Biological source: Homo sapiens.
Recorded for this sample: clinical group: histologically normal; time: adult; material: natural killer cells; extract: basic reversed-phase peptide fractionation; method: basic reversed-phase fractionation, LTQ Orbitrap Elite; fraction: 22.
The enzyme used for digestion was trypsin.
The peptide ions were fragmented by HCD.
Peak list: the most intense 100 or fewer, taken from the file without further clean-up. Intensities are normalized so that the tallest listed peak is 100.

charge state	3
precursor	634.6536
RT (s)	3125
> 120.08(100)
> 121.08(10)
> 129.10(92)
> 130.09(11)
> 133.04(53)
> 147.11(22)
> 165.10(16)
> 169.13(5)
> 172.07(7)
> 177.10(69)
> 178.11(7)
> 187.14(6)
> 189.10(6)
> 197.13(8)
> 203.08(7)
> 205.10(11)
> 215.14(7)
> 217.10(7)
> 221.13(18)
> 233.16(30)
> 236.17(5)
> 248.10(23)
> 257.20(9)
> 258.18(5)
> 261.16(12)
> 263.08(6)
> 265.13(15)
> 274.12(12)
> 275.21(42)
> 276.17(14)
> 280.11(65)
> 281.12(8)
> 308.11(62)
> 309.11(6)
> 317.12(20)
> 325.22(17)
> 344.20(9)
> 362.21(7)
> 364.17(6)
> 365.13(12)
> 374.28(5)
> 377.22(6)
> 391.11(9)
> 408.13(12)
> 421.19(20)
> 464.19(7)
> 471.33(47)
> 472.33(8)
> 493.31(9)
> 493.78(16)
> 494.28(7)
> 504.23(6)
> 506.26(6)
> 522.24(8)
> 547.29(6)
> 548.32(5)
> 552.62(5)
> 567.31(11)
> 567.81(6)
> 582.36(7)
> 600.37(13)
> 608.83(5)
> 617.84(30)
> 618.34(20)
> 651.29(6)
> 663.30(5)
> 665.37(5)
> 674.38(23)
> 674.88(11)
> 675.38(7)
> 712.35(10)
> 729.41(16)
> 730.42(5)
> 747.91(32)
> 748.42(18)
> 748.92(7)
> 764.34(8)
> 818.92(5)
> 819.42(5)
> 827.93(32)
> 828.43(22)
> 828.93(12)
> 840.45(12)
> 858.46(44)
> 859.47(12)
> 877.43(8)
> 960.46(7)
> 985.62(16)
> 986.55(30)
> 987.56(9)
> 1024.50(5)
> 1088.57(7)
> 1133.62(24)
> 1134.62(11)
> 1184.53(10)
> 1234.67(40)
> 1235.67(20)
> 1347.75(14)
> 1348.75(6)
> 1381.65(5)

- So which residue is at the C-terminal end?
  The residue is lysine (K).

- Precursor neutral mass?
  The value is 1900.939 Da, the product of (m/z − 1.00728) and 3.

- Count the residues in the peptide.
  Residues: 15.

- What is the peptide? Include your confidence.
  #1 (+43.01)-GFC(+57.02)FITFKEEEPVKK - 99%

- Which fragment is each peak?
  120.08,F immonium
121.08,F immonium isotope
129.10,y1-H2O
130.09,y1-NH3
133.04,C(cam) immonium
147.11,y1
169.13,internal PV-CO
187.14,internal IT-CO
197.13,internal PV
215.14,internal IT
233.16,internal FI-CO
236.17,y4^2
248.10,b2
257.20,y2-H2O
258.18,y2-NH3
261.16,internal FI
275.21,y2
276.17,internal FK
280.11,internal FC(+57.02)-CO
281.12,internal FC(+57.02)-CO isotope
308.11,internal FC(+57.02)
309.11,internal FC(+57.02) isotope
325.22,internal PVK
344.20,internal FIT-H2O
362.21,internal FIT
374.28,y3
377.22,internal TFK
408.13,b3
421.19,internal C(+57.02)FI
471.33,y4
472.33,y4 isotope
493.78,y8^2
494.28,y8^2 isotope
506.26,internal TFKE
522.24,internal C(+57.02)FIT
567.31,y9^2
567.81,y9^2 isotope
582.36,y5-H2O
600.37,y5
608.83,y10-H2O^2
617.84,y10^2
618.34,y10^2 isotope
665.37,y11-H2O^2
674.38,y11^2
674.88,y11^2 isotope
675.38,y11^2 2nd isotope
729.41,y6
730.42,y6 isotope
747.91,y12^2
748.42,y12^2 isotope
748.92,y12^2 2nd isotope
818.92,y13-H2O^2
819.42,y13-H2O^2 isotope
827.93,y13^2
828.43,y13^2 isotope
828.93,y13^2 2nd isotope
840.45,y7-H2O
858.46,y7
986.55,y8
987.56,y8 isotope
1133.62,y9
1134.62,y9 isotope
1234.67,y10
1235.67,y10 isotope
1347.75,y11
1348.75,y11 isotope